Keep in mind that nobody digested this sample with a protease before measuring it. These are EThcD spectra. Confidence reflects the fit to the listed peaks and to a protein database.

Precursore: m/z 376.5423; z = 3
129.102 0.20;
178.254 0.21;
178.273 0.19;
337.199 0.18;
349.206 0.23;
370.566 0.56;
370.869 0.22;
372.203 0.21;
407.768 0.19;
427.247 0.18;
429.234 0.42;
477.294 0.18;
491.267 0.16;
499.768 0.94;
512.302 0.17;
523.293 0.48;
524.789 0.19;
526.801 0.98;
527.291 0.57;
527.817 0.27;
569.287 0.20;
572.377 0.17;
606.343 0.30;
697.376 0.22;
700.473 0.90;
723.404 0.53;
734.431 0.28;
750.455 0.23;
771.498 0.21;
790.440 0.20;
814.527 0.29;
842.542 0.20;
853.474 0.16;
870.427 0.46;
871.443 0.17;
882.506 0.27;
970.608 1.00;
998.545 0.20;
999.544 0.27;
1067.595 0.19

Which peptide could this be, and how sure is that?
ETFKSIM[Oxidation]KK [near certain, 99%]

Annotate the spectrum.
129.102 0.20 [y(1)-18];
178.254 0.21 [?];
178.273 0.19 [?];
337.199 0.18 [?];
349.206 0.23 [?];
370.566 0.56 [?];
370.869 0.22 [p-17^3+];
372.203 0.21 [?];
407.768 0.19 [?];
427.247 0.18 [?];
429.234 0.42 [?];
477.294 0.18 [?];
491.267 0.16 [b(8)^2+];
499.768 0.94 [c(8)^2+];
512.302 0.17 [?];
523.293 0.48 [c(4)];
524.789 0.19 [?];
526.801 0.98 [?];
527.291 0.57 [?];
527.817 0.27 [?];
569.287 0.20 [?];
572.377 0.17 [?];
606.343 0.30 [z(5)];
697.376 0.22 [?];
700.473 0.90 [?];
723.404 0.53 [c(6)];
734.431 0.28 [z(6)];
750.455 0.23 [y(6)];
771.498 0.21 [?];
790.440 0.20 [?];
814.527 0.29 [?];
842.542 0.20 [?];
853.474 0.16 [?];
870.427 0.46 [c(7)];
871.443 0.17 [?];
882.506 0.27 [?];
970.608 1.00 [?];
998.545 0.20 [c(8)];
999.544 0.27 [?];
1067.595 0.19 [?]

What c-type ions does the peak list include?
c4, c6, c7 and c8.

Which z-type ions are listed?
z5 and z6.